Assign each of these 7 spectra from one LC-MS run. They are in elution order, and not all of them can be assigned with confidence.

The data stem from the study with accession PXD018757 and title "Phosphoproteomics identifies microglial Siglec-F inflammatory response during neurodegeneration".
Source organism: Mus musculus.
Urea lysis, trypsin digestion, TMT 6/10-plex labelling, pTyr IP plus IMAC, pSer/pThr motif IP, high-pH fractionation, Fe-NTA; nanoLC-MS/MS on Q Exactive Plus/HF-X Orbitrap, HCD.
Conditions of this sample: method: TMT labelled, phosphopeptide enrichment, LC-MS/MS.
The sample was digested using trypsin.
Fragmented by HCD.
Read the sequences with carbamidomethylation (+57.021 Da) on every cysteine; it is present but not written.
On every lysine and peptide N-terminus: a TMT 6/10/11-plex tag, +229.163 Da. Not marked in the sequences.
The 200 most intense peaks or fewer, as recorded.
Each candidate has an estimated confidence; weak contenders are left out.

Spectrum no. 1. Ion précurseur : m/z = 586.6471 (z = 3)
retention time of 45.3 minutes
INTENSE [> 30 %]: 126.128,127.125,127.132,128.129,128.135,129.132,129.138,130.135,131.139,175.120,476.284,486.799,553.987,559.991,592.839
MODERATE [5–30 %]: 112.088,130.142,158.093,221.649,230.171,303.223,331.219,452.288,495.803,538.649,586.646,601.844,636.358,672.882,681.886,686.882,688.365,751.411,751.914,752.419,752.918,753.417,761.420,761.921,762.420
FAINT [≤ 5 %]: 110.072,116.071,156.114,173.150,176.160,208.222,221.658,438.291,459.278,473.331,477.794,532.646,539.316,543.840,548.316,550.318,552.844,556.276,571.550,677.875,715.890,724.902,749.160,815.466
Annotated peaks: 175.120 is y1 +R, 476.284 is y4 +STL, 688.365 is y6 +PD, 331.219 is b1 +T, 459.278 is b2 +Q, 452.288 is b4 2+ +SK, 158.093 is y1-NH3, 486.799 is b5-H3PO4 2+, 592.839 is b7-H3PO4 2+, 636.358 is b8-H3PO4 2+, 686.882 is b9-H3PO4 2+, 303.223 is a1, 553.987 is prec-H3PO4 3+, 586.646 is prec 3+, 112.088 is immonium R-NH3, 230.171 is tag ion, 126.128 is reporter ion, 127.125 is reporter ion, 127.132 is reporter ion, 128.129 is reporter ion, 128.135 is reporter ion, 129.132 is reporter ion, 129.138 is reporter ion, 130.135 is reporter ion, 130.142 is reporter ion, 131.139 is reporter ion
Putative IDs: {"TQSKS[+79.9663]PDSTLR": "secure"}

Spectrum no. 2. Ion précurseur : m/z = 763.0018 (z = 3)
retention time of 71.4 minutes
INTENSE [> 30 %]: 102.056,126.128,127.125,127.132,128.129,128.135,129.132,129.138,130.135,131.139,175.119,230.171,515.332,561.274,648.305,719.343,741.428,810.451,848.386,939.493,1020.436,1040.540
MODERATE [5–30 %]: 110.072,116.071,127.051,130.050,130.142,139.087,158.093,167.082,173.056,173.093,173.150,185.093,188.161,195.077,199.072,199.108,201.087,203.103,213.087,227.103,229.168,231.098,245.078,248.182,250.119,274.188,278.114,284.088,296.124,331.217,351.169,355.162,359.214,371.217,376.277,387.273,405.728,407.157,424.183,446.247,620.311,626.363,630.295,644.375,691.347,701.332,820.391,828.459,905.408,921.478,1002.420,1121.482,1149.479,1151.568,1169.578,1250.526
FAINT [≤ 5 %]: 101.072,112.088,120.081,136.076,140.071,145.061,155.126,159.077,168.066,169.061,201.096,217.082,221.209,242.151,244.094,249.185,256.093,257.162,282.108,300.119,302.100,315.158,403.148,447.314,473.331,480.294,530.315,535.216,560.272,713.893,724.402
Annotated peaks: 175.119 is y1 +R, 274.188 is y2 +V, 387.273 is y3 +L, 515.332 is y4 +Q, 644.375 is y5 +E, 741.428 is y6 +P, 371.217 is y6 2+, 359.214 is b1 +E, 446.247 is b2 +S, 561.274 is b3 +D, 648.305 is b4 +S, 719.343 is b5 +A, 848.386 is b6 +E, 905.408 is b7 +G, 1020.436 is b8 +D, 1149.479 is b9 +E, 1250.526 is b10 +T, 158.093 is y1-NH3, 257.162 is y2-NH3, 626.363 is y5-H2O, 724.402 is y6-NH3, 810.451 is y7-H3PO4, 405.728 is y7-H3PO4 2+, 939.493 is y8-H3PO4, 1040.540 is y9-H3PO4, 1121.482 is y9-NH3, 1169.578 is y10-H3PO4, 630.295 is b4-H2O, 701.332 is b5-H2O, 1002.420 is b8-H2O, 331.217 is a1, 620.311 is a4, 691.347 is a5, 820.391 is a6, 145.061 is int. GD-CO, 159.077 is int. SA, 173.056 is int. GD, 173.093 is int. AE-CO, 199.108 is int. PE-CO, 201.087 is int. AE, 203.103 is int. ET-CO, 213.087 is int. ET-H2O, 217.082 is int. DE-CO, 227.103 is int. PE, 231.098 is int. ET, 242.151 is int. QL, 245.078 is int. DE, 284.088 is int. EGD-H2O, 302.100 is int. EGD, 355.162 is int. PEQ, 403.148 is int. DSAE, 101.072 is immonium Q, 102.056 is immonium E, 112.088 is immonium R-NH3, 230.171 is tag ion, 126.128 is reporter ion, 127.125 is reporter ion, 127.132 is reporter ion, 128.129 is reporter ion, 128.135 is reporter ion, 129.132 is reporter ion, 129.138 is reporter ion, 130.135 is reporter ion, 130.142 is reporter ion, 131.139 is reporter ion
Putative IDs: {"ESDSAEGDETES[+79.9663]PEQLVR": "secure"}
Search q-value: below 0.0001

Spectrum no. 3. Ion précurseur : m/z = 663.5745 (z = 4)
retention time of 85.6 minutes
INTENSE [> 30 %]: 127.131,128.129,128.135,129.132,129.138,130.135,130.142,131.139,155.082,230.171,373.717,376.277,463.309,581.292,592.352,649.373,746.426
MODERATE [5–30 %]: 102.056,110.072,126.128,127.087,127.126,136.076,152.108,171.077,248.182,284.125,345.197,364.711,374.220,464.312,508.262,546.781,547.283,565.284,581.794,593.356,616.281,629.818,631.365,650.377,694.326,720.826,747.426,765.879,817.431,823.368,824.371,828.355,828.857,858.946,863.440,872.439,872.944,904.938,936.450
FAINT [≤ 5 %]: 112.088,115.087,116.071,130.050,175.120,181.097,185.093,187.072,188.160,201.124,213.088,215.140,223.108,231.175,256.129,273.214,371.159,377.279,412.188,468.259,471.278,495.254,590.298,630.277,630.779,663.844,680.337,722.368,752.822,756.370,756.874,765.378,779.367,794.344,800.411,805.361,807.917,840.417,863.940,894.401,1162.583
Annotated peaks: 376.277 is y1 +K, 463.309 is y2 +S, 592.352 is y3 +E, 649.373 is y4 +G, 746.426 is y5 +P, 373.717 is y5 2+, 345.197 is b1 +D, 508.262 is b2 +Y, 565.284 is b3 +G, 694.326 is b4 +E, 823.368 is b5 +E, 936.450 is b6 +L, 546.781 is b7 2+ +R, 630.277 is b8 2+ +S[+79.9663], 631.365 is y4-H2O, 364.711 is y5-H2O 2+, 805.361 is b5-H2O, 581.292 is b8-H3PO4 2+, 629.818 is b9-H3PO4 2+, 894.401 is b13-NH3 2+, 127.087 is int. PG-CO, 155.082 is int. PG, 187.072 is int. GE, 201.124 is int. SL, 215.140 is int. LT, 256.129 is int. TPG, 284.125 is int. PGE, 371.159 is int. PGES, 102.056 is immonium E, 112.088 is immonium R-NH3, 136.076 is immonium Y, 230.171 is tag ion, 126.128 is reporter ion, 127.126 is reporter ion, 127.131 is reporter ion, 128.129 is reporter ion, 128.135 is reporter ion, 129.132 is reporter ion, 129.138 is reporter ion, 130.135 is reporter ion, 130.142 is reporter ion, 131.139 is reporter ion, 231.175 is tag ion isotope, 374.220 is y5 2+ isotope, 377.279 is y1 isotope, 464.312 is y2 isotope, 547.283 is b7 2+ isotope, 581.794 is b8-H3PO4 2+ isotope, 593.356 is y3 isotope, 630.779 is b8 2+ isotope, 650.377 is y4 isotope, 747.426 is y5 isotope, 824.371 is b5 isotope
Putative IDs: {"DYGEELRS[+79.9663]PM[+15.9949]TSLTPGESK": "probable"}

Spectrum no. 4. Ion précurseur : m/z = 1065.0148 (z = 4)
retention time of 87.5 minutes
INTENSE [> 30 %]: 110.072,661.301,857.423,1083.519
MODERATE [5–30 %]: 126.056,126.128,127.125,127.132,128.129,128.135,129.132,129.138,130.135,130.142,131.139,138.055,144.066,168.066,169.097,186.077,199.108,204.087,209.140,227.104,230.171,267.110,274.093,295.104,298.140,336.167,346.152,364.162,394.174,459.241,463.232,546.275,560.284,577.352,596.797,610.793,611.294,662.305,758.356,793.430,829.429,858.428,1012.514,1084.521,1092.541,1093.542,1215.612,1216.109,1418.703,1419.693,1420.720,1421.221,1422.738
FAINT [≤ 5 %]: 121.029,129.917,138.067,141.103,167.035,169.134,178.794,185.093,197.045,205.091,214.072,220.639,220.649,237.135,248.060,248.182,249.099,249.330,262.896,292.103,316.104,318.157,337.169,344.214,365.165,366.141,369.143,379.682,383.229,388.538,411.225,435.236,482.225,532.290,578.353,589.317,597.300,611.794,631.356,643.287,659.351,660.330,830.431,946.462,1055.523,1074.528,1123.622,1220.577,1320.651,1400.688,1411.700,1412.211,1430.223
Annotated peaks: 577.352 is y3 +KNS, 793.430 is y5 +TD, 1092.541 is y8 +PSD, 1418.703 is y11 +PTQ, 344.214 is b1 +N, 459.241 is b2 +D, 546.275 is b3 +S, 661.301 is b4 +D, 758.356 is b5 +P, 857.423 is b6 +V, 1083.519 is b8 +PE, 1220.577 is b9 +H, 610.793 is b9 2+, 660.330 is b10 2+ +V, 1074.528 is y8-H2O, 1400.688 is y11-H2O, 1215.612 is y18-H3PO4 2+, 1420.720 is y22-H3PO4 2+, 643.287 is b4-H2O, 829.429 is a6, 1055.523 is a8, 1419.693 is prec 3+, 141.103 is int. PA-CO, 169.097 is int. PA, 185.093 is int. PS, 199.108 is int. PT, 209.140 is int. HV-CO, 227.104 is int. PE, 237.135 is int. HV, 249.099 is int. EH-H2O, 267.110 is int. EH, 298.140 is int. PAE, 346.152 is int. PEH-H2O, 364.162 is int. PEH, 411.225 is int. PAEL, 463.232 is int. VPEH, 560.284 is int. PVPEH, 659.351 is int. PVPEHV, 110.072 is immonium H, 230.171 is tag ion, 126.128 is reporter ion, 127.125 is reporter ion, 127.132 is reporter ion, 128.129 is reporter ion, 128.135 is reporter ion, 129.132 is reporter ion, 129.138 is reporter ion, 130.135 is reporter ion, 130.142 is reporter ion, 131.139 is reporter ion, 365.165 is int. PEH isotope, 578.353 is y3 isotope, 611.294 is b9 2+ isotope, 611.794 is b9 2+ 2nd isotope, 662.305 is b4 isotope, 830.431 is a6 isotope, 858.428 is b6 isotope, 1084.521 is b8 isotope, 1093.542 is y8 isotope, 1216.109 is y18-H3PO4 2+ isotope, 1421.221 is y22-H3PO4 2+ isotope
Putative IDs: {"NDSDPVPEHVPAELPEEKTES[+79.9663]PTQPSDTDKNS": "favoured", "NDSDPVPEHVPAELPEEKT[+79.9663]ESPTQPSDTDKNS": "outside chance"}
The site of the modification is ambiguous.

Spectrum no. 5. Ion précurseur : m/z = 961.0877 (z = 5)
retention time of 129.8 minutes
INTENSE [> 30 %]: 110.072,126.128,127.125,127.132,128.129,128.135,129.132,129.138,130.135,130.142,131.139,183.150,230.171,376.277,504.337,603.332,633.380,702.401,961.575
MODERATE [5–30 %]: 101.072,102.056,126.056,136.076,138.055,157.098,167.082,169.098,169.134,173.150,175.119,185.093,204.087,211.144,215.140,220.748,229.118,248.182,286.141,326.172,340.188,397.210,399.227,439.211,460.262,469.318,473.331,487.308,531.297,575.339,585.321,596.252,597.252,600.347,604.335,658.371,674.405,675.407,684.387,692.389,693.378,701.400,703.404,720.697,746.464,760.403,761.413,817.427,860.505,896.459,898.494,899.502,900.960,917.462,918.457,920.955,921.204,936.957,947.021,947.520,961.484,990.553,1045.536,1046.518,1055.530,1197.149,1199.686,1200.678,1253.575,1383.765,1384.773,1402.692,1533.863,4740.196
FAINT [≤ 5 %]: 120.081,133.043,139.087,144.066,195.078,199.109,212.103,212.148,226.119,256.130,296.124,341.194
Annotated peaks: 376.277 is y1 +K, 504.337 is y2 +Q, 633.380 is y3 +E, 746.464 is y4 +L, 860.505 is y5 +N, 1199.686 is y8 +PLE, 600.347 is y8 2+, 1383.765 is y10 +PS, 692.389 is y10 2+, 603.332 is b4, 702.401 is b5 +V, 487.308 is y2-NH3, 585.321 is b4-H2O, 684.387 is b5-H2O, 575.339 is a4, 674.405 is a5, 256.130 is int. APS, 326.172 is int. EPV, 340.188 is int. PLE, 397.210 is int. PIDA, 399.227 is int. STLP, 101.072 is immonium Q, 102.056 is immonium E, 133.043 is immonium C(cam), 230.171 is tag ion, 126.128 is reporter ion, 127.125 is reporter ion, 127.132 is reporter ion, 128.129 is reporter ion, 128.135 is reporter ion, 129.132 is reporter ion, 129.138 is reporter ion, 130.135 is reporter ion, 130.142 is reporter ion, 131.139 is reporter ion, 341.194 is int. PLE isotope, 604.335 is b4 isotope, 675.407 is a5 isotope, 703.404 is b5 isotope, 1384.773 is y10 isotope
Putative IDs: {"GQSTVPPCTAS[+79.9663]PEPVKAAEQM[+15.9949]STLPIDAPSPLENLEQK": "uncertain", "GQSTVPPCT[+79.9663]ASPEPVKAAEQM[+15.9949]STLPIDAPSPLENLEQK": "outside chance", "GQSTVPPCTASPEPVKAAEQM[+15.9949]S[+79.9663]TLPIDAPSPLENLEQK": "outside chance", "GQSTVPPCTASPEPVKAAEQM[+15.9949]ST[+79.9663]LPIDAPSPLENLEQK": "outside chance"}
The site of the modification is ambiguous.

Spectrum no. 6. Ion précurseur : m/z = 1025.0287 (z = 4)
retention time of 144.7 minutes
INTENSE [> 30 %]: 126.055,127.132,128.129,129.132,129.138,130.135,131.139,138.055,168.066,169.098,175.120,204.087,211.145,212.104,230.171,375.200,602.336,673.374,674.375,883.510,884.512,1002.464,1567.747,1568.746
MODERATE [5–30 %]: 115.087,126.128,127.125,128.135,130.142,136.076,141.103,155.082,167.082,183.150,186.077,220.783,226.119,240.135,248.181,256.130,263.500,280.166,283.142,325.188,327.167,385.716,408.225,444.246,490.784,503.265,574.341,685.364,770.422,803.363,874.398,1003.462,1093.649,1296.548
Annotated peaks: 175.120 is y1 +R, 375.200 is y3 +AE, 803.363 is y7, 874.398 is y8 +A, 1002.464 is y10 +GA, 1567.747 is y17, 503.265 is b3 +EGS, 602.336 is b4 +V, 673.374 is b5 +A, 770.422 is b6 +P, 883.510 is b7 +L, 1093.649 is b9 +PL, 574.341 is a4, 141.103 is int. AP-CO, 155.082 is int. GP, 169.098 is int. AP, 183.150 is int. PL-CO, 211.145 is int. PL, 212.104 is int. PN, 226.119 is int. GPA, 240.135 is int. PAA, 256.130 is int. TGP, 325.188 is int. LPN, 327.167 is int. PATG, 136.076 is immonium Y, 230.171 is tag ion, 126.128 is reporter ion, 127.125 is reporter ion, 127.132 is reporter ion, 128.129 is reporter ion, 128.135 is reporter ion, 129.132 is reporter ion, 129.138 is reporter ion, 130.135 is reporter ion, 130.142 is reporter ion, 131.139 is reporter ion, 674.375 is b5 isotope, 884.512 is b7 isotope, 1003.462 is y10 isotope, 1568.746 is y17 isotope
Putative IDs: {"EGSVAPLPLYTS[+79.9663]PSLPNITLGLPATGPAAGAAGQQDAER": "uncertain", "EGSVAPLPLY[+79.9663]TSPSLPNITLGLPATGPAAGAAGQQDAER": "outside chance", "EGSVAPLPLYTSPS[+79.9663]LPNITLGLPATGPAAGAAGQQDAER": "outside chance", "EGSVAPLPLYT[+79.9663]SPSLPNITLGLPATGPAAGAAGQQDAER": "outside chance"}
The site of the modification is ambiguous.

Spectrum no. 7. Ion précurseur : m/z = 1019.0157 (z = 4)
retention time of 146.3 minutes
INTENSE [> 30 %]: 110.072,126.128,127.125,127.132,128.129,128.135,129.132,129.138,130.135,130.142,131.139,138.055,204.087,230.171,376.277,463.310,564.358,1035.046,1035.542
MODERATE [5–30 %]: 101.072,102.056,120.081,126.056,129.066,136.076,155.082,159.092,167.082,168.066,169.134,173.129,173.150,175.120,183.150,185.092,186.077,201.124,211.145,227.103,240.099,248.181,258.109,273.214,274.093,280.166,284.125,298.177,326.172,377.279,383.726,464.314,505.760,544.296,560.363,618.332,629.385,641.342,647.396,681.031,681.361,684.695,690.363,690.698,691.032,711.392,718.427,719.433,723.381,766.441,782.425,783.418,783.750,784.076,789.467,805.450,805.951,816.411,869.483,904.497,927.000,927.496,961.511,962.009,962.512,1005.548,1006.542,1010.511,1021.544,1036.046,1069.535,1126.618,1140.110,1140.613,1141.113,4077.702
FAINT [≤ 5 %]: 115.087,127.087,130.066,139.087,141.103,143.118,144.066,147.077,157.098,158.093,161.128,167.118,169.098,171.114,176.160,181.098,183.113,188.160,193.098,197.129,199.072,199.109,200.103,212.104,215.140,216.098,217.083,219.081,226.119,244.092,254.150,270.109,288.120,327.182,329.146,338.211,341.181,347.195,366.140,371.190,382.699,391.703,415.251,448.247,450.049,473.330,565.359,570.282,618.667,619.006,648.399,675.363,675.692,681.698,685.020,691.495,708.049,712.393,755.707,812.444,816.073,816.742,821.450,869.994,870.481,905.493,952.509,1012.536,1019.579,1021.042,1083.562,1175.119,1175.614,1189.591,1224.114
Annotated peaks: 376.277 is y1 +K, 463.310 is y2 +S, 564.358 is y3 +T, 711.392 is y4 +M[+15.9949], 782.425 is y5 +A, 1069.535 is y8 +TDA, 415.251 is b2 +GQ, 544.296 is b3 +E, 681.361 is b4 +H, 341.181 is b4 2+, 391.703 is b5 2+ +T, 448.247 is b6 2+ +I, 1010.511 is b7 +D, 505.760 is b7 2+, 570.282 is b8 2+ +E, 805.450 is b10 2+ +LK, 869.483 is b11 2+ +Q, 927.000 is b12 2+ +D, 618.332 is b12 3+, 647.396 is y4-CH4SO, 347.195 is y4-H2O 2+, 718.427 is y5-CH4SO, 789.467 is y6-CH4SO, 904.497 is y7-CH4SO, 1005.548 is y8-CH4SO, 382.699 is b5-H2O 2+, 961.511 is b13-H3PO4 2+, 1035.046 is b14-H3PO4 2+, 1083.562 is b15-H3PO4 2+, 1140.110 is b16-H3PO4 2+, 1224.114 is b17-NH3 2+, 258.109 is int. DAA, 270.109 is int. TDA-H2O, 280.166 is int. PIS-H2O, 288.120 is int. TDA, 298.177 is int. PIS, 329.146 is int. EQA, 101.072 is immonium Q, 102.056 is immonium E, 110.072 is immonium H, 120.081 is immonium F, 230.171 is tag ion, 126.128 is reporter ion, 127.125 is reporter ion, 127.132 is reporter ion, 128.129 is reporter ion, 128.135 is reporter ion, 129.132 is reporter ion, 129.138 is reporter ion, 130.135 is reporter ion, 130.142 is reporter ion, 131.139 is reporter ion, 377.279 is y1 isotope, 464.314 is y2 isotope, 565.359 is y3 isotope, 618.667 is b12 3+ isotope, 619.006 is b12 3+ 2nd isotope, 648.399 is y4-CH4SO isotope, 712.393 is y4 isotope, 719.433 is y5-CH4SO isotope, 805.951 is b10 2+ isotope, 905.493 is y7-CH4SO isotope, 927.496 is b12 2+ isotope, 962.009 is b13-H3PO4 2+ isotope, 962.512 is b13-H3PO4 2+ 2nd isotope, 1035.542 is b14-H3PO4 2+ isotope, 1036.046 is b14-H3PO4 2+ 2nd isotope, 1140.613 is b16-H3PO4 2+ isotope, 1141.113 is b16-H3PO4 2+ 2nd isotope
Putative IDs: {"GQEHTIDELKQDS[+79.9663]FPISLEQAVTDAAM[+15.9949]TSK": "secure"}
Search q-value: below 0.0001